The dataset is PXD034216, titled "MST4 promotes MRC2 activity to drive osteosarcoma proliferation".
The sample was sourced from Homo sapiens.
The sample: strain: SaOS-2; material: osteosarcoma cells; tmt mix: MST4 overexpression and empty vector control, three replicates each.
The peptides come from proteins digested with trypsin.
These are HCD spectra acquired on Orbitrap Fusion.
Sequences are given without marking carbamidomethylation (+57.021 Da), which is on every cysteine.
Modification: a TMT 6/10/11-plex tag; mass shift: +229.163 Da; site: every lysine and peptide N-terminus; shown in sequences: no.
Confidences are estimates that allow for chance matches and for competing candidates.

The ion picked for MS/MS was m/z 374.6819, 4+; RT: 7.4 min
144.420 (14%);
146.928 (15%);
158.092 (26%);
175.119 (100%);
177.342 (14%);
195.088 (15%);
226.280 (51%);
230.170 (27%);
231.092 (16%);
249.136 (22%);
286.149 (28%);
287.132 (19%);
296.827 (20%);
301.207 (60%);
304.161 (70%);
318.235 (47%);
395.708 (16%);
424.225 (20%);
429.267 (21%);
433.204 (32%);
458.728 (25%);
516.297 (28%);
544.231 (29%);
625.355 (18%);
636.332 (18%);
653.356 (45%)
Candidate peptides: {"AQSHHGSEEER": "99%"}
PTMs: only the fixed ones; Formula: C57[13C]4H95N20[15N]O23; Share of listed intensity explained: 73%; Backbone bonds with an ion: 9 of 10; Protein match: PX domain-containing protein kinase-like protein (PXK, Q7Z7A4); Precursor neutral mass: 1494.698 Da
Labelled peaks:
144.420 (14%) "?";
146.928 (15%) "?";
158.092 (26%) "y1-NH3";
175.119 (100%) "y1";
177.342 (14%) "?";
195.088 (15%) "internal HG";
226.280 (51%) "?";
230.170 (27%) "cleaved tag";
231.092 (16%) "?";
249.136 (22%) "?";
286.149 (28%) "y2-H2O";
287.132 (19%) "y2-NH3";
296.827 (20%) "?";
301.207 (60%) "b1";
304.161 (70%) "y2";
318.235 (47%) "?";
395.708 (16%) "b5(2+)";
424.225 (20%) "b6(2+)";
429.267 (21%) "b2";
433.204 (32%) "y3";
458.728 (25%) "b7-H2O(2+)";
516.297 (28%) "b3";
544.231 (29%) "y4-H2O";
625.355 (18%) "?";
636.332 (18%) "b4-NH3";
653.356 (45%) "b4"